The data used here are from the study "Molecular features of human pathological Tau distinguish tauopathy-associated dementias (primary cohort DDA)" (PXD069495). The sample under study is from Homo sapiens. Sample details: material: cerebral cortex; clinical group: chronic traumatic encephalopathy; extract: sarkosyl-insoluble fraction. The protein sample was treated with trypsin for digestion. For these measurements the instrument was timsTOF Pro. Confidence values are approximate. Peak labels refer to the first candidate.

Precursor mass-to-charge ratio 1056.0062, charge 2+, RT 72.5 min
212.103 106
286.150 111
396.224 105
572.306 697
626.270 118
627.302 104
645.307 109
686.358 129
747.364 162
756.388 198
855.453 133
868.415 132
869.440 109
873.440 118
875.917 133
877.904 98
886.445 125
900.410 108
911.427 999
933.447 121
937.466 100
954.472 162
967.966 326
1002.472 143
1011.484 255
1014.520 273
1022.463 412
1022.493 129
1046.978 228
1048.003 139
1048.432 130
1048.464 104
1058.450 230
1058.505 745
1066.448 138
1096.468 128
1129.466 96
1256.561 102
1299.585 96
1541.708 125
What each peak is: 572.306 = y_6 | 1048.464 = y_10 | 1256.561 = y_12 +AH | 756.388 = b_8 | 855.453 = b_9 +V | 875.917 = b_17++ | 911.427 = b_18++ +A | 967.966 = b_19++ +L | 1011.484 = b_20++ +S | 1002.472 = b_20-H2O++ | 396.224 = PNAL internal
Assignment: VADALTNAVAHVDDM[Oxidation]PNALSA
Estimated confidence: 90%
Mods: oxidation on M15 | Molecular formula: C88H143N25O33S | Theoretical neutral mass: 2110.0001 Da | Intensity explained: 40% | Cleavages seen: 8 of 20 | Protein match: Hemoglobin subunit alpha (HBA1, P69905) | Protein positions: 63-83 | Species: Homo sapiens | Residues the ladder does not order: V1-A8, A10-H11, V12-M15, P16-N17